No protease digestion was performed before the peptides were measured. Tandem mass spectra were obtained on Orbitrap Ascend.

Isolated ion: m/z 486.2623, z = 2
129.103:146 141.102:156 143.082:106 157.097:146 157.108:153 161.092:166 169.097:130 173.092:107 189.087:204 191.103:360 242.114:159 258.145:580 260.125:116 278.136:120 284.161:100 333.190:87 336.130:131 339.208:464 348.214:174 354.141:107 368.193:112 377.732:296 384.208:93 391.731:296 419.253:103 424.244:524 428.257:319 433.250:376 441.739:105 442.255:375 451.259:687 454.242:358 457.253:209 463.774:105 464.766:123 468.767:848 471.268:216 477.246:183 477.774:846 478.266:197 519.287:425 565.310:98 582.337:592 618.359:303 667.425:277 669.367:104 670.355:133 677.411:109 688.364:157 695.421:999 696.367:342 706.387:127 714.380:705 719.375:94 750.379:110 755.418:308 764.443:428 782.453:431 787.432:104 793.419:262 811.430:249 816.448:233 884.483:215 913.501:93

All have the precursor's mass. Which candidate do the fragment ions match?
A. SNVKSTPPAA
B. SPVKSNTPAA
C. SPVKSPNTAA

B, which is SPVKSNTPAA.

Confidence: 99%
Peak annotations: b7 (714.380), y3 (258.145), b7-18 (696.367), b8-18 (793.419), b8 (811.430), y9 (884.483), y2 (161.092), y7 (688.364), a2 (157.097), y7-18 (670.355), y2-18 (143.082), b9^2 (441.739), y8 (787.432), b3 (284.161)
Likely also present: RPAEKLSTA (2+), giving y2 (191.103), y3 (278.136), b4 (454.242), b5 (582.337), b6 (695.421), b7 (782.453), y8 (816.448)